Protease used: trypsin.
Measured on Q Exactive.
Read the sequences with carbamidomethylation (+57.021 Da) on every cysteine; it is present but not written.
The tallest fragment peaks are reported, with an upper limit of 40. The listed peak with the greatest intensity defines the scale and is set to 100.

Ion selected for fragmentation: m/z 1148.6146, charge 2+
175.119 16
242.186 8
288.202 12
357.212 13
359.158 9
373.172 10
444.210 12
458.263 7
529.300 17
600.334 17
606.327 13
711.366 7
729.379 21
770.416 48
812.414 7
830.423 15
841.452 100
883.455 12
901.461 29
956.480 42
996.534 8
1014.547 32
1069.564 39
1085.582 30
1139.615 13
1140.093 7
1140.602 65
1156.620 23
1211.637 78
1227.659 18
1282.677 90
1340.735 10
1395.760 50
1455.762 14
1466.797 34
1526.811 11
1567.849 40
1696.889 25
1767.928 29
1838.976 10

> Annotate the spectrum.
* 175.119 = y1 +R
* 288.202 = y2 +L
* 770.416 = y6
* 841.452 = y7 +A
* 956.480 = y8 +D
* 1069.564 = y9 +L
* 1140.602 = y10 +A
* 1211.637 = y11 +A
* 606.327 = y11 2+
* 1282.677 = y12 +A
* 1395.760 = y13 +L
* 1466.797 = y14 +A
* 1567.849 = y15 +T
* 1696.889 = y16 +E
* 1767.928 = y17 +A
* 1838.976 = y18 +A
* 242.186 = b2 +LK
* 357.212 = b3 +D
* 458.263 = b4 +T
* 529.300 = b5 +A
* 600.334 = b6 +A
* 729.379 = b7 +E
* 830.423 = b8 +T
* 901.461 = b9 +A
* 1014.547 = b10 +L
* 1085.582 = b11 +A
* 1156.620 = b12 +A
* 1227.659 = b13 +A
* 1340.735 = b14 +L
* 1455.762 = b15 +D
* 1526.811 = b16 +A
* 711.366 = b7-H2O
* 812.414 = b8-H2O
* 883.455 = b9-H2O
* 996.534 = b10-H2O
* 1139.615 = precursor-H2O 2+
* 1140.093 = precursor-NH3 2+
* 359.158 = int(DTAA)
* 373.172 = int(TAAE)

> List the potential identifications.
  LKDTAAETALAAALDAPQQELR, very high, 99%